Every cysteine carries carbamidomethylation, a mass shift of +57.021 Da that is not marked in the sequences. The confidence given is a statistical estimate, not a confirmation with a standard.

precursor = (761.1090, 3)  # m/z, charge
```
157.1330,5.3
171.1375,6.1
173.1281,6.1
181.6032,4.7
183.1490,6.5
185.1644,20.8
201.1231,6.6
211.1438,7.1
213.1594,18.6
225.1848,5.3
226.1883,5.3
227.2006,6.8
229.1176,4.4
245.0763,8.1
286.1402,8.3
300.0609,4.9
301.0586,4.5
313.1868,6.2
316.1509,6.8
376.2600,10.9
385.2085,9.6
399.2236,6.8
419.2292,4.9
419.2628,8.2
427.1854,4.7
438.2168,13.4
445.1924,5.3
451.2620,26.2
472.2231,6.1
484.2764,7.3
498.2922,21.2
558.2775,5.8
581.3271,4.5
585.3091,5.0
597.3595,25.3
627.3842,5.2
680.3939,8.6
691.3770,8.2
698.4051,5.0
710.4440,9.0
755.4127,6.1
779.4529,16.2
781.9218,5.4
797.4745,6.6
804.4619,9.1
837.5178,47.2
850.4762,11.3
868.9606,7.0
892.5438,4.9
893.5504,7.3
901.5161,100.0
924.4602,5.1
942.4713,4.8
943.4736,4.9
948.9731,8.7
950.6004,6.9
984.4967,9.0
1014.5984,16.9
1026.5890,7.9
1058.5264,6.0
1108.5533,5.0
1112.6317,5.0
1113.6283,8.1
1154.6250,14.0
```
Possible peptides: {"IVVDAVLSLDELLPLNM(ox)IGIK": "99%"}
Formula: C104H181N23O31S
Theoretical neutral mass: 2280.3015 Da
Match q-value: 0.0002
Protein's organism: Drosophila melanogaster
Order not shown by the fragments: I1-V2, V3-A5, L9-E11, N16-K21
Fragment matches: 691.38 -> y6 | 804.46 -> y7 | 901.52 -> y8 | 451.26 -> y8++ | 1014.60 -> y9 | 213.16 -> b2 | 498.29 -> b5 | 597.36 -> b6 | 710.44 -> b7 | 797.47 -> b8 | 1154.63 -> b11 | 627.38 -> y6-CH4SO | 837.52 -> y8-CH4SO | 419.26 -> y8-CH4SO++ | 950.60 -> y9-CH4SO | 892.54 -> b9-H2O | 185.16 -> a2 | 173.13 -> internal LS-CO | 183.15 -> internal LP-CO | 201.12 -> internal LS | 211.14 -> internal LP | 229.12 -> internal LD | 245.08 -> internal DE | 286.14 -> internal VDA | 316.15 -> internal SLD | 385.21 -> internal VVDA | 399.22 -> internal DAVL | 445.19 -> internal SLDE | 472.22 -> internal PLNM(ox) | 585.31 -> internal PLNM(ox)I

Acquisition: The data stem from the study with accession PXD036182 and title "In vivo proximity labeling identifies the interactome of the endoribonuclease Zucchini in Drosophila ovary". The sample derives from Drosophila melanogaster. The sample: material: ovary; extract: streptavidin-enriched biotinylated peptides. The proteins were cleaved with trypsin. Acquired on Orbitrap Eclipse with HCD.